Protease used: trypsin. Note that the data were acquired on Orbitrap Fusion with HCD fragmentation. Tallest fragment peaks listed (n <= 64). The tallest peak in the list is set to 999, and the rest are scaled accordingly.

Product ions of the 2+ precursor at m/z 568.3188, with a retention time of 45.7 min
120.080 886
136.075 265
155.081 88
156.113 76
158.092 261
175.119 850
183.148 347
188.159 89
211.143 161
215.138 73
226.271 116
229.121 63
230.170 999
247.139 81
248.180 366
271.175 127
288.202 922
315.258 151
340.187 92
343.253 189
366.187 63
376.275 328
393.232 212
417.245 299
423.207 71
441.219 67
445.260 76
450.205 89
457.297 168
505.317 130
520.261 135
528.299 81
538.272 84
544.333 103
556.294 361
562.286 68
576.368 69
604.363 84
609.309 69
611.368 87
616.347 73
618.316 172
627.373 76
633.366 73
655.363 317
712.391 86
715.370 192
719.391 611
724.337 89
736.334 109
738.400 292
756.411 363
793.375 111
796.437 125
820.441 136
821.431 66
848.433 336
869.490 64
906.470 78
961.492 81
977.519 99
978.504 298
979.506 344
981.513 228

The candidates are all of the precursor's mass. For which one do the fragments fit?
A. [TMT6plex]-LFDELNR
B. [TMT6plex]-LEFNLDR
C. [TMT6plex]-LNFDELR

The answer is C. Matched b and y ion counts: 3 for A, 3 for B and 9 for C.

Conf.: 95%
Fragment annotation: 120.080 (imm(F)), 158.092 (y1-NH3), 175.119 (y1), 230.170 (whole tag), 271.175 (y2-NH3), 288.202 (y2), 315.258 (a1), 343.253 (b1), 417.245 (y3), 457.297 (b2), 576.368 (a3), 604.363 (b3), 719.391 (b4), 793.375 (y6), 820.441 (a5), 848.433 (b5)